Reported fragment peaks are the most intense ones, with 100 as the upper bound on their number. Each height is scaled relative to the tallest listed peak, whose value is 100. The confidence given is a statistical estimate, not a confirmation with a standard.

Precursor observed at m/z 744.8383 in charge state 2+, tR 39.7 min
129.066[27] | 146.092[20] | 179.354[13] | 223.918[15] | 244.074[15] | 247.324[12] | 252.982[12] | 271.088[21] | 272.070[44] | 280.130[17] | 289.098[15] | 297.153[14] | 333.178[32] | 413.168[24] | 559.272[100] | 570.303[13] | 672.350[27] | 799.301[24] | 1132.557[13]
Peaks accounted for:
333.178 → y3+
559.272 → y5+
672.350 → y6+
289.098 → b2+
271.088 → b2-H2O+
272.070 → b2-NH3+
799.301 → b7-H2O+
413.168 → internal PEGE
Top candidate: QC[+57.0215]VENADLPEGEK - fairly confident
Modifications: carbamidomethylation on C2; Calculated mass: 1487.6562 Da; Precursor error: +3.9 ppm; Share of listed intensity explained: 63%; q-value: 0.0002; Source protein: 26S proteasome non-ATPase regulatory subunit 1 (PSMD1, Q99460); Residues: 111-123; Species: Homo sapiens; Measured neutral mass: 1487.662 Da; Residues whose order the peaks leave open: Q1-C2, V3-D7, P9-E10, G11-K13

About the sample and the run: Species: Homo sapiens. Protein digestion was performed with trypsin. Instrument: Q Exactive; fragmentation: HCD.